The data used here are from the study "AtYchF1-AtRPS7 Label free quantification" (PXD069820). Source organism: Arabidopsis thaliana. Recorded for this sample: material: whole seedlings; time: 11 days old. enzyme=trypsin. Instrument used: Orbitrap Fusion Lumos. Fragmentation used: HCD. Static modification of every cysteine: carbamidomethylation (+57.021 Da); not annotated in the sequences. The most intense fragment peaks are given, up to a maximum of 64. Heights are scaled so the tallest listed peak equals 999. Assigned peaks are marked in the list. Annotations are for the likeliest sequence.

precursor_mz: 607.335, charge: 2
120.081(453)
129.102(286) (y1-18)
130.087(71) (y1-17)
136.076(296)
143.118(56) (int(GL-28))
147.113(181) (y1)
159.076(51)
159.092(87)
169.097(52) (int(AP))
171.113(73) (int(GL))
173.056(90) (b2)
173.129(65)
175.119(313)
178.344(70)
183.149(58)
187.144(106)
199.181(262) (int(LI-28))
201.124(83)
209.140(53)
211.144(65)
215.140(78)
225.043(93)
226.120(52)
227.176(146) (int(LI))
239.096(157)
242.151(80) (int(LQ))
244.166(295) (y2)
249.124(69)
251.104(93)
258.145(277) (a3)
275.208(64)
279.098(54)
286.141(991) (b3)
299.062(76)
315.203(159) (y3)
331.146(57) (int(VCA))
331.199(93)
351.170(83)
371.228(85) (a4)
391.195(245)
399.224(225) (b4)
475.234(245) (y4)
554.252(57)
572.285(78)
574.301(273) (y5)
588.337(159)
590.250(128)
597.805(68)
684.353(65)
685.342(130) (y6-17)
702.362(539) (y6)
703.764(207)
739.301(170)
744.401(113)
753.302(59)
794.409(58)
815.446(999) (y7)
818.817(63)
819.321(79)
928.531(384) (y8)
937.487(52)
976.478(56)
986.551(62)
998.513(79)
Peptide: DGLILQVCAPK
Confidence: firm, 99%
Theoretical neutral mass: 1212.6536 Da; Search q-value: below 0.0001; Measured neutral mass: 1212.655 Da